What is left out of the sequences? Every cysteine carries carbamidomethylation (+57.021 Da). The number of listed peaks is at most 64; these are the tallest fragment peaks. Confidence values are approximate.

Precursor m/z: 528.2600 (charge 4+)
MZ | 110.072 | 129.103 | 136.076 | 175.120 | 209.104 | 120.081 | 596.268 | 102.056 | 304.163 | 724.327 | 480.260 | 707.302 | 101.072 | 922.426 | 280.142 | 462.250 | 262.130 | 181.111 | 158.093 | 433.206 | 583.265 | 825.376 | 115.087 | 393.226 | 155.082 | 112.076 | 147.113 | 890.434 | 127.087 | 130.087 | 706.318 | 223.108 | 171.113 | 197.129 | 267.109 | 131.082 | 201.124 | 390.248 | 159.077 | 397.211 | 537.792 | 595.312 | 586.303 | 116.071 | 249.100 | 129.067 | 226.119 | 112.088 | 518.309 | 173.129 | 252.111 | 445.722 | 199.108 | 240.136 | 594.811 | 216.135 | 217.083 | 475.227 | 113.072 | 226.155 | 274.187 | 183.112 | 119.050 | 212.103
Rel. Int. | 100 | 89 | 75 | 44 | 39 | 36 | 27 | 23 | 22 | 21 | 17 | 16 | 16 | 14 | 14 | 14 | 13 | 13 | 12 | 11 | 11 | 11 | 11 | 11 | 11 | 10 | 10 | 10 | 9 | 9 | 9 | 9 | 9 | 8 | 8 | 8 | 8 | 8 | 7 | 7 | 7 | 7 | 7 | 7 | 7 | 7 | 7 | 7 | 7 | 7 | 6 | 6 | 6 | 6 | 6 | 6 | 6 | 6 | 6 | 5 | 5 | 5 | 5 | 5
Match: HAALSLSKEHNPTQYEER (fairly high)
PTMs: none; Molecular formula: C90H140N28O31; Calculated mass: 2109.0239 Da; Matched intensity: 66%; Bond coverage: 12 of 17; Source protein: Integrin-linked kinase-associated serine/threonine phosphatase 2C (ILKAP, Q9H0C8); Organism: Homo sapiens; Order not fixed by the main ion series: H1-A2, L6-H10
Ions assigned:
- y1+, 175.120
- y2+, 304.163
- y3+, 433.206
- y4+, 596.268
- y5+, 724.327
- y6+, 825.376
- y7+, 922.426
- b2+, 209.104
- b3+, 280.142
- b4+, 393.226
- b5+, 480.260
- b10++, 537.792
- b11++, 594.811
- y1-NH3+, 158.093
- y5-H2O+, 706.318
- y5-NH3+, 707.302
- b3-H2O+, 262.130
- b5-H2O+, 462.250
- b11-NH3++, 586.303
- a2+, 181.111
- int(PT-CO), 171.113
- int(LS-CO), 173.129
- int(LS-H2O), 183.112
- int(PT), 199.108
- int(LS), 201.124
- int(NP), 212.103
- int(SK), 216.135
- int(EH-H2O), 249.100
- int(HN), 252.111
- int(EH), 267.109
- immonium Q, 101.072
- immonium E, 102.056
- immonium H, 110.072
- immonium R-NH3, 112.088
- immonium Y, 136.076
- b11++ M+1, 595.312

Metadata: The sample derives from Homo sapiens. The sample: material: peripheral blood mononuclear cells; treatment: untreated control; extract: nuclear proteins; method: Q Exactive LC-MS/MS. Digestion was done with trypsin. Precursor fragmentation: HCD.